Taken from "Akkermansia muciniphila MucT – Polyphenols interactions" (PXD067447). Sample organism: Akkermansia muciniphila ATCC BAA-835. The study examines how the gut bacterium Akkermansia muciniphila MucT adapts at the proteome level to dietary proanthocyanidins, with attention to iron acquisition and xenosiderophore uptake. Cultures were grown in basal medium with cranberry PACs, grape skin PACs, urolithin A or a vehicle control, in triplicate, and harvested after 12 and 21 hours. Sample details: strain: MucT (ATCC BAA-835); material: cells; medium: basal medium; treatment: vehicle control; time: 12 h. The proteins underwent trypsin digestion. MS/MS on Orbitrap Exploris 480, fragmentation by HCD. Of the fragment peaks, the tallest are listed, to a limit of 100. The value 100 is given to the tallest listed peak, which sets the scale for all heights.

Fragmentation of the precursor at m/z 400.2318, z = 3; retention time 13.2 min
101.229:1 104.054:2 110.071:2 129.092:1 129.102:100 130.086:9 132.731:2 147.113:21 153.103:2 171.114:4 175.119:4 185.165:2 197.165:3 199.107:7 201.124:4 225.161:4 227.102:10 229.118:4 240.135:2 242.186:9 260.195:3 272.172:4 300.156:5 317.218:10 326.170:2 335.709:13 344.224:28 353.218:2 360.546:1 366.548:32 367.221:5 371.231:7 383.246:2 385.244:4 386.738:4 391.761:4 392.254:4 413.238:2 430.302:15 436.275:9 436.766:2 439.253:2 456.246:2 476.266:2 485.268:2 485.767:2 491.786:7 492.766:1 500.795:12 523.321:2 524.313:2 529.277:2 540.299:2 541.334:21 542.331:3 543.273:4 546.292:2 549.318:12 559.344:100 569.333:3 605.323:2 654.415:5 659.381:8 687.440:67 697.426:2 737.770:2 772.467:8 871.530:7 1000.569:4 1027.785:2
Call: TPEVIIRNEK
Reliability: 99%
Elemental formula: C52H91N15O17
Precursor error: +1.5 ppm
Explained intensity: 40%
Bonds covered: 7 of 9
Protein: DNA-directed RNA polymerase subunit beta' (rpoC, B2UQY1)
Neutral mass: 1197.674 Da
Explained peaks:
mz,ion
129.102,y1-H2O
130.086,y1-NH3
147.113,y1
171.114,a2
199.107,b2
300.156,a3
366.548,y9³⁺
386.738,y6²⁺
436.275,y7²⁺
491.786,y8-H2O²⁺
500.795,y8²⁺
529.277,y4-NH3
540.299,b5
546.292,y4
549.318,y9²⁺
659.381,y5
772.467,y6
871.530,y7
1000.569,y8
Another precursor seems to contribute: LKELGLK (2+, m/z 400.77): b2 242.186, y2 260.195, y3 317.218, b3 371.231, y4 430.302, b5 541.334, y5 559.344, b6 654.415, y6 687.440